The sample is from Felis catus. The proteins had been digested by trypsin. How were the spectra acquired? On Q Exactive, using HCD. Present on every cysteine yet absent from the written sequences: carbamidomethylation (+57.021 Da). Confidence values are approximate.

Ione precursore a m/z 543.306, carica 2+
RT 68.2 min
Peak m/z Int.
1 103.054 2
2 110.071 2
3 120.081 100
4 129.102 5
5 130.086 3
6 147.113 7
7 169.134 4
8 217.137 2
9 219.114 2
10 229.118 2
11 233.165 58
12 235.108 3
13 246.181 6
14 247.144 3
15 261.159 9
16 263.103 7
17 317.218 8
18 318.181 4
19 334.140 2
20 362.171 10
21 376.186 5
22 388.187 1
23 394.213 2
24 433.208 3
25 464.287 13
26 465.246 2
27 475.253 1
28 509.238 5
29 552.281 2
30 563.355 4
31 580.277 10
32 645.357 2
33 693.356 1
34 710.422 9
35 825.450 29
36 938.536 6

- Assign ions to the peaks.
  * 120.081 = imm. F
* 129.102 = y1-H2O
* 130.086 = y1-NH3
* 147.113 = y1
* 219.114 = internal-FA
* 229.118 = internal-LD
* 233.165 = a2
* 235.108 = internal-DF-CO
* 246.181 = y2
* 247.144 = internal-FV
* 261.159 = b2
* 263.103 = internal-DF
* 317.218 = y3
* 318.181 = internal-VFA
* 362.171 = internal-DFV
* 376.186 = b3
* 394.213 = internal-FVF
* 464.287 = y4
* 465.246 = internal-FVFA
* 475.253 = internal-LDFV
* 509.238 = internal-DFVF
* 563.355 = y5
* 710.422 = y6
* 825.450 = y7
* 938.536 = y8

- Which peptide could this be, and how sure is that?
  1) FLDFVFAVK 99%

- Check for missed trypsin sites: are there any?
  Missed cleavages: none.